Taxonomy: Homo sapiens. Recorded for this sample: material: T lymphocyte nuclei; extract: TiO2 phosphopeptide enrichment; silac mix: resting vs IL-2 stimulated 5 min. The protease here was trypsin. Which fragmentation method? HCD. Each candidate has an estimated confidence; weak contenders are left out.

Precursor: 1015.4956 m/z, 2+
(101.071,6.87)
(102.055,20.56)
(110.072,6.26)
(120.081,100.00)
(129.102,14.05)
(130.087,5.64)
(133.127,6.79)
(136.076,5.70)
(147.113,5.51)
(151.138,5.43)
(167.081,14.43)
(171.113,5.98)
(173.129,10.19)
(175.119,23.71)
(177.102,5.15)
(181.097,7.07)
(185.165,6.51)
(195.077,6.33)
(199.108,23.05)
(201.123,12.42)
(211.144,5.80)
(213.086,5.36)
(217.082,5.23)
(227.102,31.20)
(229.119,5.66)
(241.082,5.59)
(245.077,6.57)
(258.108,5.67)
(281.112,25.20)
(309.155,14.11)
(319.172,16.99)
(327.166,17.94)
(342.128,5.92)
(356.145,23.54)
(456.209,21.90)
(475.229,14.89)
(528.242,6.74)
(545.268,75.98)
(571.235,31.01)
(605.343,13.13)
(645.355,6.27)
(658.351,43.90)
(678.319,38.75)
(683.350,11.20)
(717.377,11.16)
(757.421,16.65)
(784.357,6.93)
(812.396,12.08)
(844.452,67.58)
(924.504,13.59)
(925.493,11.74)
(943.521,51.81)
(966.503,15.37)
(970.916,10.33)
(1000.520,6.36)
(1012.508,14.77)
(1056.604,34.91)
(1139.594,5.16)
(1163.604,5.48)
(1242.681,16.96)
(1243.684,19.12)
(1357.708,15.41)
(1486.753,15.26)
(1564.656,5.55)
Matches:
1. DTPTQEDWLVSVLPEGSR via the M+1 peak 90%
Mods: none
Molecular formula: C88H137N23O32
Calculated monoisotopic mass: 2027.9800 Da
Protein's organism: Homo sapiens
Order not shown by the fragments: D1-T2, P3-Q5, P14-E15, G16-S17
Annotated peaks: 175.119 y1, 319.172 y3, 545.268 y5, 658.351 y6, 757.421 y7, 844.452 y8, 943.521 y9, 1056.604 y10, 1242.681 y11, 1357.708 y12, 1486.753 y13, 217.082 b2, 528.242 y5-NH3, 309.155 internal-PTQ-H2O, 327.166 internal-PTQ, 456.209 internal-PTQE, 571.235 internal-PTQED, 101.071 imm(Q), 102.055 imm(E), 1243.684 y11 M+1